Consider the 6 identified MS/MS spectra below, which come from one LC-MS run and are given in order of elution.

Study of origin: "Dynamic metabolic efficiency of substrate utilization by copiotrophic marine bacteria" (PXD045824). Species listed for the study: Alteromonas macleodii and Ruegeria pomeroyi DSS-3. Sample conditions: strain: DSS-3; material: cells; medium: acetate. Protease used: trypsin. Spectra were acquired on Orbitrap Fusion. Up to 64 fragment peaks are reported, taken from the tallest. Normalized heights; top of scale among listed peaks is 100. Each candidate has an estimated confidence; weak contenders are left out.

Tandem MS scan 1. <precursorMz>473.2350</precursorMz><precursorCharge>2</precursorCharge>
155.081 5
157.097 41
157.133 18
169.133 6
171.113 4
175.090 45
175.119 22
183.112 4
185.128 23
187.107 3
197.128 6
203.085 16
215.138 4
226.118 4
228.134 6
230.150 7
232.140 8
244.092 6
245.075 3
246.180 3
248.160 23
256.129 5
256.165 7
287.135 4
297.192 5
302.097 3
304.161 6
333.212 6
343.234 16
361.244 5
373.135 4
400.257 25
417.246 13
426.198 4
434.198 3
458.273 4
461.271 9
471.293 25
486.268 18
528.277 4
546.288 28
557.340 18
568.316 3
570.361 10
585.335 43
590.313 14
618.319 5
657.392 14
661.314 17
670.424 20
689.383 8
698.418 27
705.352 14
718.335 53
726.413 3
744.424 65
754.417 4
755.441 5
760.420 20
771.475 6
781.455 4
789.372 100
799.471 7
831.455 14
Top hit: GVAGDELER (0.99)
Mods: none
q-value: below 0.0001
Source protein: Glucose-6-phosphate isomerase (pgi, Q5LRS9)
Protein's organism: Ruegeria pomeroyi
Fragment annotation:
155.081 5 [?]
157.097 41 [b2]
157.133 18 [?]
169.133 6 [?]
171.113 4 [?]
175.090 45 [?]
175.119 22 [y1]
183.112 4 [?]
185.128 23 [?]
187.107 3 [?]
197.128 6 [?]
203.085 16 [?]
215.138 4 [?]
226.118 4 [?]
228.134 6 [b3]
230.150 7 [?]
232.140 8 [?]
244.092 6 [internal-AGD]
245.075 3 [?]
246.180 3 [?]
248.160 23 [?]
256.129 5 [?]
256.165 7 [?]
287.135 4 [y2-NH3]
297.192 5 [?]
302.097 3 [internal-GDE]
304.161 6 [y2]
333.212 6 [?]
343.234 16 [?]
361.244 5 [?]
373.135 4 [internal-AGDE]
400.257 25 [?]
417.246 13 [y3]
426.198 4 [?]
434.198 3 [?]
458.273 4 [?]
461.271 9 [?]
471.293 25 [?]
486.268 18 [?]
528.277 4 [y4-H2O]
546.288 28 [y4]
557.340 18 [?]
568.316 3 [?]
570.361 10 [?]
585.335 43 [?]
590.313 14 [?]
618.319 5 [?]
657.392 14 [?]
661.314 17 [y5]
670.424 20 [?]
689.383 8 [?]
698.418 27 [?]
705.352 14 [?]
718.335 53 [y6]
726.413 3 [?]
744.424 65 [?]
754.417 4 [?]
755.441 5 [?]
760.420 20 [?]
771.475 6 [?]
781.455 4 [?]
789.372 100 [y7]
799.471 7 [?]
831.455 14 [?]
Another precursor seems to contribute: AMSSVAGPVK [z=2] - 203.09 b2, 246.18 y2, 343.23 y3, 400.26 y4, 471.29 y5, 570.36 y6, 657.39 y7, 744.42 y8

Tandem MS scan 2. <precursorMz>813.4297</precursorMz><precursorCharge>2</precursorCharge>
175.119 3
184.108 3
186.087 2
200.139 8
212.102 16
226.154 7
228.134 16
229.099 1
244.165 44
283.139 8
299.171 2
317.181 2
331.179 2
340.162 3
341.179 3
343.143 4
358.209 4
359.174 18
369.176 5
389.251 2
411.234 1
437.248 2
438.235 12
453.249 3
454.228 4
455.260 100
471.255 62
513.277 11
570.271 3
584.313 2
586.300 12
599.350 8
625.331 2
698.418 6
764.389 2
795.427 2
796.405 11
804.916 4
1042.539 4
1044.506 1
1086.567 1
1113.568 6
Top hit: RLQDAPPPPNPGGGPR (0.90)
Mods: none
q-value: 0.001
Source protein: DNA polymerase III subunit gamma/tau (dnaX, Q5LML3)
Protein's organism: Ruegeria pomeroyi
Fragment annotation:
175.119 3 [y1]
184.108 3 [?]
186.087 2 [?]
200.139 8 [?]
212.102 16 [?]
226.154 7 [?]
228.134 16 [?]
229.099 1 [?]
244.165 44 [?]
283.139 8 [?]
299.171 2 [?]
317.181 2 [?]
331.179 2 [?]
340.162 3 [?]
341.179 3 [?]
343.143 4 [?]
358.209 4 [?]
359.174 18 [?]
369.176 5 [?]
389.251 2 [?]
411.234 1 [?]
437.248 2 [?]
438.235 12 [b8^2]
453.249 3 [?]
454.228 4 [?]
455.260 100 [?]
471.255 62 [?]
513.277 11 [b4]
570.271 3 [?]
584.313 2 [b5]
586.300 12 [?]
599.350 8 [?]
625.331 2 [?]
698.418 6 [?]
764.389 2 [?]
795.427 2 [?]
796.405 11 [?]
804.916 4 [precursor-NH3^2]
1042.539 4 [y11]
1044.506 1 [?]
1086.567 1 [b10]
1113.568 6 [y12]

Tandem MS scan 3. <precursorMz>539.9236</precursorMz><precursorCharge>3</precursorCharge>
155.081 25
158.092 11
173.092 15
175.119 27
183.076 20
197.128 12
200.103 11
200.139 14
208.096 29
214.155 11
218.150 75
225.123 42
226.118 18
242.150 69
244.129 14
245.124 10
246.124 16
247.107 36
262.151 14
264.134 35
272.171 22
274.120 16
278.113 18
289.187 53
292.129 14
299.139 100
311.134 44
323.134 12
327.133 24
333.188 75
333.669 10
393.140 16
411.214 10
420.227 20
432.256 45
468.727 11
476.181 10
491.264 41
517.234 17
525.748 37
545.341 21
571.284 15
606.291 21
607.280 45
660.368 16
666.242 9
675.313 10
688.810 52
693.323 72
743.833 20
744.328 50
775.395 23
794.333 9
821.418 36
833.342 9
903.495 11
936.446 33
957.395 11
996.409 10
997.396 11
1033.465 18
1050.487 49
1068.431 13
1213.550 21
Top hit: IQYYNDKSDAMAAK (0.99)
Mods: none
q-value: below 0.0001
Source protein: Sodium/solute symporter family protein (SPO1810, Q5LSF8)
Protein's organism: Ruegeria pomeroyi
Fragment annotation:
155.081 25 [?]
158.092 11 [?]
173.092 15 [?]
175.119 27 [?]
183.076 20 [?]
197.128 12 [?]
200.103 11 [?]
200.139 14 [y2-H2O]
208.096 29 [?]
214.155 11 [a2]
218.150 75 [y2]
225.123 42 [b2-NH3]
226.118 18 [?]
242.150 69 [b2]
244.129 14 [internal-DK]
245.124 10 [?]
246.124 16 [?]
247.107 36 [?]
262.151 14 [?]
264.134 35 [internal-QY-CO]
272.171 22 [?]
274.120 16 [internal-AMA]
278.113 18 [internal-YN]
289.187 53 [y3]
292.129 14 [internal-QY]
299.139 100 [internal-YY-CO]
311.134 44 [?]
323.134 12 [?]
327.133 24 [internal-YY]
333.188 75 [?]
333.669 10 [?]
393.140 16 [internal-YND]
411.214 10 [y8^2]
420.227 20 [y4]
432.256 45 [?]
468.727 11 [y9^2]
476.181 10 [?]
491.264 41 [y5]
517.234 17 [y10-NH3^2]
525.748 37 [y10^2]
545.341 21 [?]
571.284 15 [?]
606.291 21 [y6]
607.280 45 [y11^2]
660.368 16 [?]
666.242 9 [?]
675.313 10 [y7-H2O]
688.810 52 [y12^2]
693.323 72 [y7]
743.833 20 [y13-H2O^2]
744.328 50 [y13-NH3^2]
775.395 23 [?]
794.333 9 [?]
821.418 36 [y8]
833.342 9 [?]
903.495 11 [?]
936.446 33 [y9]
957.395 11 [?]
996.409 10 [?]
997.396 11 [?]
1033.465 18 [y10-NH3]
1050.487 49 [y10]
1068.431 13 [?]
1213.550 21 [y11]
Another precursor seems to contribute: EAQLGDREVHDKDDLVASR [z=4] - 175.12 y1, 262.15 y2, 333.19 y3, 432.26 y4, 545.34 y5, 660.37 y6, 775.40 y7, 903.50 y8

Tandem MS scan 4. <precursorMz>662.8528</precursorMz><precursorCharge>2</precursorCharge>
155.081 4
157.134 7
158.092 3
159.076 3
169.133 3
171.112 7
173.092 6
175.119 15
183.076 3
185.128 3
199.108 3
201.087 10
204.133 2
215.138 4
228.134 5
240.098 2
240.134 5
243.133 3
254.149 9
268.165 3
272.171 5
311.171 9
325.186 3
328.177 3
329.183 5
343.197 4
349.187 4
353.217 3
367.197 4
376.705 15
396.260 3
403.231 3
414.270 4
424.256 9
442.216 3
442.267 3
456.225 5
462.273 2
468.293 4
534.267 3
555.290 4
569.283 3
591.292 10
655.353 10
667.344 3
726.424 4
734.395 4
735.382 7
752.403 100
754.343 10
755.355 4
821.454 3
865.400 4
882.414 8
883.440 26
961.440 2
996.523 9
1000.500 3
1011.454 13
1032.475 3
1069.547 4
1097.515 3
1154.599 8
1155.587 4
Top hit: AVGTLMPPGTQPR (0.99)
Mods: none
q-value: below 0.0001
Source protein: NLP/P60 family protein (SPO3718, Q5LM46)
Protein's organism: Ruegeria pomeroyi
Fragment annotation:
155.081 4 [internal-PG]
157.134 7 [?]
158.092 3 [y1-NH3]
159.076 3 [internal-GT]
169.133 3 [?]
171.112 7 [b2]
173.092 6 [?]
175.119 15 [y1]
183.076 3 [?]
185.128 3 [?]
199.108 3 [?]
201.087 10 [?]
204.133 2 [?]
215.138 4 [internal-TL]
228.134 5 [b3]
240.098 2 [?]
240.134 5 [?]
243.133 3 [?]
254.149 9 [?]
268.165 3 [?]
272.171 5 [y2]
311.171 9 [b4-H2O]
325.186 3 [?]
328.177 3 [y6^2]
329.183 5 [b4]
343.197 4 [?]
349.187 4 [?]
353.217 3 [?]
367.197 4 [?]
376.705 15 [y7^2]
396.260 3 [?]
403.231 3 [?]
414.270 4 [a5]
424.256 9 [b5-H2O]
442.216 3 [?]
442.267 3 [b5]
456.225 5 [?]
462.273 2 [?]
468.293 4 [?]
534.267 3 [?]
555.290 4 [b6-H2O]
569.283 3 [y11-NH3^2]
591.292 10 [?]
655.353 10 [y6]
667.344 3 [?]
726.424 4 [?]
734.395 4 [y7-H2O]
735.382 7 [y7-NH3]
752.403 100 [y7]
754.343 10 [?]
755.355 4 [?]
821.454 3 [?]
865.400 4 [?]
882.414 8 [?]
883.440 26 [y8]
961.440 2 [?]
996.523 9 [y9]
1000.500 3 [?]
1011.454 13 [?]
1032.475 3 [?]
1069.547 4 [?]
1097.515 3 [?]
1154.599 8 [y11]
1155.587 4 [?]
Another precursor seems to contribute: EAIEQYGMVER [z=2] - 201.09 b2, 403.23 y3, 534.27 y4, 591.29 y5, 882.41 y7, 1011.45 y8

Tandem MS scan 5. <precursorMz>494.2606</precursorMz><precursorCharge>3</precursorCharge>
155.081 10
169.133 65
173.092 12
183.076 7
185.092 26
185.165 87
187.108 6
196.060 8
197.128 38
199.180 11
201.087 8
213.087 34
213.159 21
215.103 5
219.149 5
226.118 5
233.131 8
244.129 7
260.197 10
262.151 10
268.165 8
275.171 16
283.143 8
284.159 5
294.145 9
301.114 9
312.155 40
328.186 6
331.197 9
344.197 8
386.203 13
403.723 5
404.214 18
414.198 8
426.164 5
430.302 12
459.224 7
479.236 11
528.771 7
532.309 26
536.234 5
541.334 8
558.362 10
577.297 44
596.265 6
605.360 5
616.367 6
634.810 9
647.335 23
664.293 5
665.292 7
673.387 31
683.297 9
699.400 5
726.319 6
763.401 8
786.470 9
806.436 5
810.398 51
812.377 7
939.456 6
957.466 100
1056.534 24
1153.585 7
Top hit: IVDPVFYDKEGAK (0.99)
Mods: none
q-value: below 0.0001
Source protein: Sarcosine oxidase, alpha subunit family (SPO2345, Q5LQY7)
Protein's organism: Ruegeria pomeroyi
Fragment annotation:
155.081 10 [?]
169.133 65 [internal-PV-CO]
173.092 12 [?]
183.076 7 [?]
185.092 26 [internal-DP-CO]
185.165 87 [a2]
187.108 6 [internal-VD-CO]
196.060 8 [?]
197.128 38 [internal-PV]
199.180 11 [?]
201.087 8 [?]
213.087 34 [internal-DP]
213.159 21 [b2]
215.103 5 [internal-VD]
219.149 5 [?]
226.118 5 [?]
233.131 8 [?]
244.129 7 [internal-DK]
260.197 10 [?]
262.151 10 [?]
268.165 8 [?]
275.171 16 [y3]
283.143 8 [?]
284.159 5 [?]
294.145 9 [?]
301.114 9 [?]
312.155 40 [internal-VDP]
328.186 6 [b3]
331.197 9 [?]
344.197 8 [internal-PVF]
386.203 13 [y4-H2O]
403.723 5 [?]
404.214 18 [y4]
414.198 8 [?]
426.164 5 [internal-FYD]
430.302 12 [?]
459.224 7 [internal-DPVF]
479.236 11 [y8^2]
528.771 7 [y9^2]
532.309 26 [y5]
536.234 5 [internal-YDKE]
541.334 8 [?]
558.362 10 [?]
577.297 44 [y10^2]
596.265 6 [?]
605.360 5 [?]
616.367 6 [?]
634.810 9 [y11^2]
647.335 23 [y6]
664.293 5 [?]
665.292 7 [?]
673.387 31 [?]
683.297 9 [?]
699.400 5 [?]
726.319 6 [?]
763.401 8 [?]
786.470 9 [?]
806.436 5 [?]
810.398 51 [y7]
812.377 7 [?]
939.456 6 [y8-H2O]
957.466 100 [y8]
1056.534 24 [y9]
1153.585 7 [y10]

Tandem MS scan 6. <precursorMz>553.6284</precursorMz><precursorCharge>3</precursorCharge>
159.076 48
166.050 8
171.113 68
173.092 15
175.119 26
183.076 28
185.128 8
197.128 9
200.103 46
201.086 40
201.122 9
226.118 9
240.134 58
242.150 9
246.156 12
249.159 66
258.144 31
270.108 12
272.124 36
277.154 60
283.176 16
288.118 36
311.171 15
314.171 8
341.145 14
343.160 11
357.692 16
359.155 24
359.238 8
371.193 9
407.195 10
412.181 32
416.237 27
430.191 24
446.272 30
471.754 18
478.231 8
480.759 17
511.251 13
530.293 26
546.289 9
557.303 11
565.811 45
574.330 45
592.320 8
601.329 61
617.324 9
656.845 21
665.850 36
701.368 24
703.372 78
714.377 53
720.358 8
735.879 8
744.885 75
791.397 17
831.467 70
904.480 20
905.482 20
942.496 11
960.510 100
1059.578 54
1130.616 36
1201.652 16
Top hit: GLSAEAAVEKEQSLAR (0.99)
Mods: none
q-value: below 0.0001
Source protein: phosphoenolpyruvate--protein phosphotransferase (SPO3034, Q5LP18)
Protein's organism: Ruegeria pomeroyi
Fragment annotation:
159.076 48 [internal-SA]
166.050 8 [?]
171.113 68 [b2]
173.092 15 [internal-AE-CO]
175.119 26 [y1]
183.076 28 [internal-AE-H2O]
185.128 8 [internal-LA]
197.128 9 [?]
200.103 46 [?]
201.086 40 [internal-AE]
201.122 9 [internal-LS]
226.118 9 [?]
240.134 58 [b3-H2O]
242.150 9 [internal-AAV]
246.156 12 [y2]
249.159 66 [?]
258.144 31 [b3]
270.108 12 [internal-SAE-H2O]
272.124 36 [internal-AEA]
277.154 60 [?]
283.176 16 [?]
288.118 36 [internal-SAE]
311.171 15 [b4-H2O]
314.171 8 [?]
341.145 14 [?]
343.160 11 [internal-AEAA]
357.692 16 [?]
359.155 24 [internal-SAEA]
359.238 8 [y3]
371.193 9 [internal-EAAV]
407.195 10 [?]
412.181 32 [?]
416.237 27 [y7^2]
430.191 24 [?]
446.272 30 [y4]
471.754 18 [y8-H2O^2]
478.231 8 [?]
480.759 17 [y8^2]
511.251 13 [b6-H2O]
530.293 26 [y9^2]
546.289 9 [?]
557.303 11 [y5-NH3]
565.811 45 [y10^2]
574.330 45 [y5]
592.320 8 [y11-H2O^2]
601.329 61 [y11^2]
617.324 9 [?]
656.845 21 [y12-H2O^2]
665.850 36 [y12^2]
701.368 24 [y13^2]
703.372 78 [y6]
714.377 53 [?]
720.358 8 [?]
735.879 8 [y14-H2O^2]
744.885 75 [y14^2]
791.397 17 [?]
831.467 70 [y7]
904.480 20 [?]
905.482 20 [?]
942.496 11 [y8-H2O]
960.510 100 [y8]
1059.578 54 [y9]
1130.616 36 [y10]
1201.652 16 [y11]